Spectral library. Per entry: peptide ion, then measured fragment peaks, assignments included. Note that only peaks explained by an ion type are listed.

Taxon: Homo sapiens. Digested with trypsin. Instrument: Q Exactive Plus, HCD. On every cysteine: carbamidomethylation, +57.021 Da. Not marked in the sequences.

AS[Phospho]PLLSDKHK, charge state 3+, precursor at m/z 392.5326
110.072: 92 <imm H>
129.102: 91 <y1-18>
130.086: 28 <y1-17>
141.066: 77 <b2-98>
239.044: 43 <b2>
266.160: 75 <y2-18>
284.172: 64 <y2>
364.210: 18 <y6^2+>
420.748: 26 <y7^2+>
614.324: 74 <y5>
727.407: 100 <y6>
840.491: 18 <y7>
Assignment confidence: 99%